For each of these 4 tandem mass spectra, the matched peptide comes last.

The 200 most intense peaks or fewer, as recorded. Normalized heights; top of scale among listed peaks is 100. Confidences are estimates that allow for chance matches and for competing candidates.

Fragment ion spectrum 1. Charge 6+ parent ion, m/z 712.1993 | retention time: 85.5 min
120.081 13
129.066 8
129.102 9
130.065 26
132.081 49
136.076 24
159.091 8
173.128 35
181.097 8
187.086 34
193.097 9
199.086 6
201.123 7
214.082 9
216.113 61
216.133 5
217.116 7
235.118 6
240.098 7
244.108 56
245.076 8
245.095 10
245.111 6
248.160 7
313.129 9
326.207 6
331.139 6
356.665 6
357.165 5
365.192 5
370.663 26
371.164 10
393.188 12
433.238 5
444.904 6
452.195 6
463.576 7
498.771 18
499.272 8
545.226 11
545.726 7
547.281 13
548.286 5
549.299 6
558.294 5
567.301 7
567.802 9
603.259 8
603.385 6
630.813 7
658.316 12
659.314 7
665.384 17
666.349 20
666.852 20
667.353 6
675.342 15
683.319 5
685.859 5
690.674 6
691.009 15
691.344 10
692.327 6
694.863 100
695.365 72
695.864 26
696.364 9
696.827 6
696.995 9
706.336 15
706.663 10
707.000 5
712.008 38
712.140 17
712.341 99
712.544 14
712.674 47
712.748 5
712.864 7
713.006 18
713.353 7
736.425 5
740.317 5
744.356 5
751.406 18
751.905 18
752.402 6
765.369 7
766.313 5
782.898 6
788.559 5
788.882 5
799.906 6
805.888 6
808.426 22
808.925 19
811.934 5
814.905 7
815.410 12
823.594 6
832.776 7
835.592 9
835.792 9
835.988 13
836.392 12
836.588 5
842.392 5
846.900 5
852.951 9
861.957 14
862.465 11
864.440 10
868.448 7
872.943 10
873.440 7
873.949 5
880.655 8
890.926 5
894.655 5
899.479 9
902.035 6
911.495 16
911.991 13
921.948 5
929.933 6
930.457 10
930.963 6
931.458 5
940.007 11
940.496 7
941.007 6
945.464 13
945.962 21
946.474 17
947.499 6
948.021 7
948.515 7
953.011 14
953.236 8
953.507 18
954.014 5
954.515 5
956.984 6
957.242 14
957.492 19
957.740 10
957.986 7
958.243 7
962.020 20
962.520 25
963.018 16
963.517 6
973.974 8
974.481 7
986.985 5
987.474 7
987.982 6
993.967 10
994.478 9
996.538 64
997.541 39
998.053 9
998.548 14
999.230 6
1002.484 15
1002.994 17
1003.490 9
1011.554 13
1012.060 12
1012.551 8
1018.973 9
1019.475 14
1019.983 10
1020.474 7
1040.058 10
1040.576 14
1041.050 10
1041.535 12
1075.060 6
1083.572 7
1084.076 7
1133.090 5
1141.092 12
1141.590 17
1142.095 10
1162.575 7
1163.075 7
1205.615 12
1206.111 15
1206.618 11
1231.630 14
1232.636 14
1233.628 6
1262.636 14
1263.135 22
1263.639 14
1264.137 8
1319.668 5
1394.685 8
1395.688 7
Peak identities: 120.081 -> immonium F; 129.102 -> y1-H2O; 136.076 -> immonium Y; 159.091 -> immonium W; 216.113 -> a2; 217.116 -> a2 M+1; 244.108 -> b2; 245.111 -> b2 M+1; 313.129 -> b3-H2O; 331.139 -> b3; 393.188 -> internal-GPTH; 463.576 -> y12^3; 498.771 -> y8^2; 499.272 -> y8^2 M+1; 567.301 -> y9^2; 567.802 -> y9^2 M+1; 665.384 -> y5; 666.349 -> y11^2; 666.852 -> y11^2 M+1; 667.353 -> y11^2 M+2; 685.859 -> y12-H2O^2; 694.863 -> y12^2; 695.365 -> y12^2 M+1; 695.864 -> y12^2 M+2; 696.364 -> y12^2 M+3; 736.425 -> y6; 751.406 -> y13^2; 751.905 -> y13^2 M+1; 752.402 -> y13^2 M+2; 799.906 -> y14-NH3^2; 808.426 -> y14^2; 808.925 -> y14^2 M+1; 864.440 -> y15-NH3^2; 872.943 -> y15^2; 873.440 -> y15^2 M+1; 873.949 -> y15^2 M+2; 899.479 -> y7; 921.948 -> y16-NH3^2; 930.457 -> y16^2; 930.963 -> y16^2 M+1; 931.458 -> y16^2 M+2; 973.974 -> y17^2; 974.481 -> y17^2 M+1; 993.967 -> y18-NH3^2; 994.478 -> y18-NH3^2 M+1; 996.538 -> y8; 997.541 -> y8 M+1; 998.548 -> y8 M+2; 1002.484 -> y18^2; 1002.994 -> y18^2 M+1; 1003.490 -> y18^2 M+2; 1075.060 -> b19-NH3^2; 1083.572 -> b19^2; 1084.076 -> b19^2 M+1; 1133.090 -> b20^2; 1262.636 -> b23^2; 1263.135 -> b23^2 M+1; 1263.639 -> b23^2 M+2; 1264.137 -> b23^2 M+3; 1319.668 -> b12-NH3
Proposed sequence: GWSITC(+57.02)LRPAPPLRPQSFTVGSDENIGPTHPYAPHQRK [90%]

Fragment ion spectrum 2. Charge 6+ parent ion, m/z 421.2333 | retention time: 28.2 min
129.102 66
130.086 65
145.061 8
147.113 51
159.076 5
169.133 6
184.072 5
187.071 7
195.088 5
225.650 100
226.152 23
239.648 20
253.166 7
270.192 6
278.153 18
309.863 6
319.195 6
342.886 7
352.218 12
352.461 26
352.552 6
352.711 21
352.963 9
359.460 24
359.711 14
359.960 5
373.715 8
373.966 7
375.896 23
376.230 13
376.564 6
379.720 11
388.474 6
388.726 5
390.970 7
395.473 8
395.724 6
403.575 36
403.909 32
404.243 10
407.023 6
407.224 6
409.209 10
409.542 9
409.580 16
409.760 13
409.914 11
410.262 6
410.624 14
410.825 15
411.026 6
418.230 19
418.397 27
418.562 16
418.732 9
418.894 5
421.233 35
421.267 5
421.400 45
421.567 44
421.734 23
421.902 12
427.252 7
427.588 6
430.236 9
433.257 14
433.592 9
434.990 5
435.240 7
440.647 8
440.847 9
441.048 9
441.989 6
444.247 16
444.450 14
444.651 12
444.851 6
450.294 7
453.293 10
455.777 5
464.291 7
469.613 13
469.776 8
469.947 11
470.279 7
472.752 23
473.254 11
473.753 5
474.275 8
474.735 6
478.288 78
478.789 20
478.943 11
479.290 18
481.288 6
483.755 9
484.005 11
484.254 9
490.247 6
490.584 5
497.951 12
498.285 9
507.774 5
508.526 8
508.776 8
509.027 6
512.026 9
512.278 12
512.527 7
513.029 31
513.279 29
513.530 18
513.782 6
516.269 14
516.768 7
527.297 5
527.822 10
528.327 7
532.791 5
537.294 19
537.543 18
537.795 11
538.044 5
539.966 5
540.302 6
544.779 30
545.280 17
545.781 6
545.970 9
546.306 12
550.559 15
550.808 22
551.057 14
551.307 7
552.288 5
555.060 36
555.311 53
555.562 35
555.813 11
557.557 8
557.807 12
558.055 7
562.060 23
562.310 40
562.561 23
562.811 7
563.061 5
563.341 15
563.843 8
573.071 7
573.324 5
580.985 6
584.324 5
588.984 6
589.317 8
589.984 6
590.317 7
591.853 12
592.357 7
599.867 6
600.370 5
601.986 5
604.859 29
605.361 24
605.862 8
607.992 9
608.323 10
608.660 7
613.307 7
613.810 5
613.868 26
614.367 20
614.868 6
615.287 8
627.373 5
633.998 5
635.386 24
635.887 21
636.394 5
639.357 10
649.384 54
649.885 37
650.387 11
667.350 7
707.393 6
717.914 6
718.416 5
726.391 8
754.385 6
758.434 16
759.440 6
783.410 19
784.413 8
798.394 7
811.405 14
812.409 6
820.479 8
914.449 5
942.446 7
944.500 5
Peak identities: 129.102 -> y1-H2O; 130.086 -> y1-NH3; 147.113 -> y1; 239.648 -> b4^2; 253.166 -> b2-NH3; 270.192 -> b2; 278.153 -> y2; 319.195 -> b8^3; 352.218 -> b9^3; 352.552 -> b9^3 M+1; 375.896 -> b10^3; 376.230 -> b10^3 M+1; 376.564 -> b10^3 M+2; 379.720 -> y7^2; 409.209 -> y12^3; 409.542 -> y12^3 M+1; 409.580 -> b11^3; 409.760 -> b7^2; 409.914 -> b11^3 M+1; 410.262 -> b7^2 M+1; 418.230 -> precursor-H2O^6; 418.397 -> precursor-NH3^6; 418.562 -> precursor-NH3^6 M+1; 418.732 -> precursor-NH3^6 M+2; 421.233 -> precursor^6; 421.400 -> precursor^6 M+1; 421.567 -> precursor^6 M+2; 421.734 -> precursor^6 M+3; 433.257 -> b12^3; 433.592 -> b12^3 M+1; 435.240 -> y8-H2O^2; 450.294 -> a4; 469.776 -> b8-NH3^2; 470.279 -> b8-NH3^2 M+1; 472.752 -> y9^2; 473.254 -> y9^2 M+1; 473.753 -> y9^2 M+2; 474.275 -> y4; 478.288 -> b4; 478.943 -> b13^3; 479.290 -> b4 M+1; 490.247 -> y15^3; 490.584 -> y15^3 M+1; 497.951 -> b14^3; 498.285 -> b14^3 M+1; 516.269 -> y10^2; 516.768 -> y10^2 M+1; 527.822 -> b9^2; 528.327 -> b9^2 M+1; 544.779 -> y11^2; 545.280 -> y11^2 M+1; 545.781 -> y11^2 M+2; 545.970 -> b16^3; 546.306 -> b16^3 M+1; 563.341 -> b10^2; 563.843 -> b10^2 M+1; 588.984 -> b17^3; 589.317 -> b17^3 M+1; 604.859 -> b11-H2O^2; 605.361 -> b11-H2O^2 M+1; 605.862 -> b11-H2O^2 M+2; 607.992 -> b18^3; 608.323 -> b18^3 M+1; 608.660 -> b18^3 M+2; 613.307 -> y12^2; 613.810 -> y12^2 M+1; 613.868 -> b11^2; 614.367 -> b11^2 M+1; 614.868 -> b11^2 M+2; 649.384 -> b12^2; 649.885 -> b12^2 M+1; 650.387 -> b12^2 M+2; 717.914 -> b13^2; 718.416 -> b13^2 M+1; 758.434 -> y7; 759.440 -> y7 M+1; 944.500 -> y9
Proposed sequence: LRAHLARHVATAHGSGEGARPVMK [99%]

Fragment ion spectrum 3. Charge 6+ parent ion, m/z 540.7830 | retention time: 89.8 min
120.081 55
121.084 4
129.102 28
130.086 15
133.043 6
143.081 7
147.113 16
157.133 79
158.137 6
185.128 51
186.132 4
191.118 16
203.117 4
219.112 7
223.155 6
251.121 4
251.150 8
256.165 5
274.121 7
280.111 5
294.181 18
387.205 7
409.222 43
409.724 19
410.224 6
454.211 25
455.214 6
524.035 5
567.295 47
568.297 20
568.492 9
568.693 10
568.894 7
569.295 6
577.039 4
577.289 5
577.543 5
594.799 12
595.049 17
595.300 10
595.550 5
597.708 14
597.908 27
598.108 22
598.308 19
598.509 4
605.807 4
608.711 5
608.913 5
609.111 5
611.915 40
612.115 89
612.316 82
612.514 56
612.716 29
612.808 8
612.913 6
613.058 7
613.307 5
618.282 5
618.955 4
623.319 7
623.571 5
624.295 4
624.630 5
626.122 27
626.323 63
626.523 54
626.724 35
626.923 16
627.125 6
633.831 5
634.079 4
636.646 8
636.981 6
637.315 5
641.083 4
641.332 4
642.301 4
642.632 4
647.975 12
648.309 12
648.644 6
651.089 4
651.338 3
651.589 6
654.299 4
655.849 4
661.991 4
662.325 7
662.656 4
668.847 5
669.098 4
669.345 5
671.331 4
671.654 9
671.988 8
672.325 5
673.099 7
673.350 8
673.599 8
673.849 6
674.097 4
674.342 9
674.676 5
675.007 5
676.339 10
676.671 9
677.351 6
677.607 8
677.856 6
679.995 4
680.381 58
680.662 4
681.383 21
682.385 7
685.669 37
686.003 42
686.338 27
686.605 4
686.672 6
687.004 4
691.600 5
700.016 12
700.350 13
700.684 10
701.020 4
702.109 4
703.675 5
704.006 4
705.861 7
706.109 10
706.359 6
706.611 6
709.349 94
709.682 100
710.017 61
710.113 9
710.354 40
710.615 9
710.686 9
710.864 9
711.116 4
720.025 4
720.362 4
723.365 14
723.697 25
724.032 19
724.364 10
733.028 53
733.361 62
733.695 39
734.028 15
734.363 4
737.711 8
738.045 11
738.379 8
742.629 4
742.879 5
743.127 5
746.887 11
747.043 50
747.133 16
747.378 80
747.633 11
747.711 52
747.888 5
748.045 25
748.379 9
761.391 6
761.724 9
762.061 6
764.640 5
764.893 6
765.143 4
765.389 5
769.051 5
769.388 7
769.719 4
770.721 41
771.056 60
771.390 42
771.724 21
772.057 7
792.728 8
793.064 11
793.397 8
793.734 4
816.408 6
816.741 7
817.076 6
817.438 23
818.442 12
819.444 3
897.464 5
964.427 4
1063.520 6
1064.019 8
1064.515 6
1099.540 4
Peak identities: 120.081 -> immonium F; 121.084 -> immonium F M+1; 129.102 -> y1-H2O; 130.086 -> y1-NH3; 133.043 -> immonium C(cam); 147.113 -> y1; 157.133 -> a2; 158.137 -> a2 M+1; 185.128 -> b2; 186.132 -> b2 M+1; 256.165 -> b3; 294.181 -> y2; 387.205 -> internal-LLC(+57.02); 409.222 -> y6^2; 409.724 -> y6^2 M+1; 410.224 -> y6^2 M+2; 454.211 -> y3; 455.214 -> y3 M+1; 567.295 -> y4; 568.297 -> y4 M+1; 661.991 -> b19^3; 662.325 -> b19^3 M+1; 662.656 -> b19^3 M+2; 680.381 -> y5; 681.383 -> y5 M+1; 682.385 -> y5 M+2; 685.669 -> b20^3; 686.003 -> b20^3 M+1; 686.338 -> b20^3 M+2; 686.672 -> b20^3 M+3; 709.349 -> b21^3; 709.682 -> b21^3 M+1; 710.017 -> b21^3 M+2; 710.354 -> b21^3 M+3; 747.043 -> b22^3; 747.378 -> b22^3 M+1; 747.711 -> b22^3 M+2; 748.045 -> b22^3 M+3; 770.721 -> b23^3; 771.056 -> b23^3 M+1; 771.390 -> b23^3 M+2; 771.724 -> b23^3 M+3; 817.438 -> y6; 818.442 -> y6 M+1; 819.444 -> y6 M+2; 1063.520 -> b21^2; 1064.019 -> b21^2 M+1; 1064.515 -> b21^2 M+2
Proposed sequence: LAAFMSAARGGDRDAAREHAALAIHLLC(+57.02)FK [90%]

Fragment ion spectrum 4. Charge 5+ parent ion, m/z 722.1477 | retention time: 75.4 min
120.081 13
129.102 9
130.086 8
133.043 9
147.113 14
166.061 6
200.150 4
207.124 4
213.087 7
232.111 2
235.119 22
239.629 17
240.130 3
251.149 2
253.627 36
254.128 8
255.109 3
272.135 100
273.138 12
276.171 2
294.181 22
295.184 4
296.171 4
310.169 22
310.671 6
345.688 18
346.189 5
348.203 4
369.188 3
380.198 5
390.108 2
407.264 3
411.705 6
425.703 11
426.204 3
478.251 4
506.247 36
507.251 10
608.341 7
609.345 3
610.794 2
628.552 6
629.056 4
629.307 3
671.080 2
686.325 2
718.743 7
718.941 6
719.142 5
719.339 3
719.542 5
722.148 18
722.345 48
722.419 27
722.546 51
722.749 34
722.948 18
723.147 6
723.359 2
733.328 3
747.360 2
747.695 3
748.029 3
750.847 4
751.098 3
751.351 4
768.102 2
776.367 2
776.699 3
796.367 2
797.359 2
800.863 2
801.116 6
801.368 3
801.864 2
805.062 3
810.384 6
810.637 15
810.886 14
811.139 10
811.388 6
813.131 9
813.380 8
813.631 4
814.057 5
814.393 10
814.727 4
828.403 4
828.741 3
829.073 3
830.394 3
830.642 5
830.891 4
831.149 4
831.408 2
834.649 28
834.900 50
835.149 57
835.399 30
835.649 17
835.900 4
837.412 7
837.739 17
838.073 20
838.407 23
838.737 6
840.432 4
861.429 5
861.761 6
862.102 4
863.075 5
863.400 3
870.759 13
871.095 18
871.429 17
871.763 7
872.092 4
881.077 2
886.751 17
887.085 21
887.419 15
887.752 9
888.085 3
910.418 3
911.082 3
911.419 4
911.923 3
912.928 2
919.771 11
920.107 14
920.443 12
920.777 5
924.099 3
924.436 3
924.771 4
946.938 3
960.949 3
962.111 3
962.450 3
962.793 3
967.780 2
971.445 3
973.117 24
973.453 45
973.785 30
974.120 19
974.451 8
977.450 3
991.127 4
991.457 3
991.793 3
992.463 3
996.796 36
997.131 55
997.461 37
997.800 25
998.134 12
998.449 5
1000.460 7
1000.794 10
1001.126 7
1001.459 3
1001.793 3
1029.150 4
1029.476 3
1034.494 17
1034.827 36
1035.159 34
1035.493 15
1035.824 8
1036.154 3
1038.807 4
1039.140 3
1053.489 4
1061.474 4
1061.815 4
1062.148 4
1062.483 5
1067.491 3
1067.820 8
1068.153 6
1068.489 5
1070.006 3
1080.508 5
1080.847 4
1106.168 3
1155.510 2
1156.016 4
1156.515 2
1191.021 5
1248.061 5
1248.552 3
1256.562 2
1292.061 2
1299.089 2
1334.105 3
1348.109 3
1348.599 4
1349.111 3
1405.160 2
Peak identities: 120.081 -> immonium F; 129.102 -> y1-H2O; 130.086 -> y1-NH3; 133.043 -> immonium C(cam); 147.113 -> y1; 207.124 -> internal-PH-CO; 213.087 -> internal-DP; 235.119 -> internal-PH; 251.149 -> internal-HL; 253.627 -> b4^2; 254.128 -> b4^2 M+1; 255.109 -> b2-NH3; 272.135 -> b2; 273.138 -> b2 M+1; 276.171 -> y2-H2O; 294.181 -> y2; 295.184 -> y2 M+1; 310.169 -> b5^2; 310.671 -> b5^2 M+1; 345.688 -> b6^2; 346.189 -> b6^2 M+1; 348.203 -> internal-PHL; 369.188 -> b3; 390.108 -> internal-C(+57.02)ND; 407.264 -> y3; 425.703 -> b7^2; 426.204 -> b7^2 M+1; 478.251 -> a4; 506.247 -> b4; 507.251 -> b4 M+1; 608.341 -> y5; 609.345 -> y5 M+1; 718.743 -> precursor-NH3^5; 718.941 -> precursor-NH3^5 M+1; 719.142 -> precursor-NH3^5 M+2; 719.339 -> precursor-NH3^5 M+3; 722.148 -> precursor^5; 722.345 -> precursor^5 M+1; 722.546 -> precursor^5 M+2; 722.749 -> precursor^5 M+3; 776.367 -> b19^3; 776.699 -> b19^3 M+1; 814.057 -> b20^3; 814.393 -> b20^3 M+1; 814.727 -> b20^3 M+2; 837.412 -> y7; 837.739 -> b21^3; 838.073 -> b21^3 M+1; 838.407 -> b21^3 M+2; 838.737 -> b21^3 M+3; 863.075 -> y21^3; 870.759 -> b22^3; 871.095 -> b22^3 M+1; 871.429 -> b22^3 M+2; 871.763 -> b22^3 M+3; 886.751 -> y22^3; 887.085 -> y22^3 M+1; 887.419 -> y22^3 M+2; 887.752 -> y22^3 M+3; 919.771 -> y23^3; 920.107 -> y23^3 M+1; 920.443 -> y23^3 M+2; 920.777 -> y23^3 M+3; 924.099 -> b23^3; 924.436 -> b23^3 M+1; 924.771 -> b23^3 M+2; 962.111 -> b24^3; 962.450 -> b24^3 M+1; 973.117 -> y24^3; 973.453 -> y24^3 M+1; 973.785 -> y24^3 M+2; 974.120 -> y24^3 M+3; 996.796 -> y25^3; 997.131 -> y25^3 M+1; 997.461 -> y25^3 M+2; 997.800 -> y25^3 M+3; 1000.460 -> b25^3; 1000.794 -> b25^3 M+1; 1001.126 -> b25^3 M+2; 1001.459 -> b25^3 M+3; 1034.494 -> y26^3; 1034.827 -> y26^3 M+1; 1035.159 -> y26^3 M+2; 1035.493 -> y26^3 M+3; 1067.491 -> b27^3; 1067.820 -> b27^3 M+1; 1068.153 -> b27^3 M+2; 1068.489 -> b27^3 M+3; 1070.006 -> y18^2
Proposed sequence: RDPHLAC(+57.02)VAYERGQC(+57.02)DRELIAVC(+57.02)NDNSLFK [99%]

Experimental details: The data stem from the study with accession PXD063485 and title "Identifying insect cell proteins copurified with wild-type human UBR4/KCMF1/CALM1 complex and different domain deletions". Sampled organism(s): Trichoplusia ni. Sample conditions: strain: High Five cells; material: purified recombinant human UBR4/KCMF1/CALM1 complex with copurified insect proteins; extract: HisTrap affinity and size-exclusion purification. Proteins were cut into peptides with trypsin. How were the spectra acquired? On Orbitrap Exploris 480, using HCD.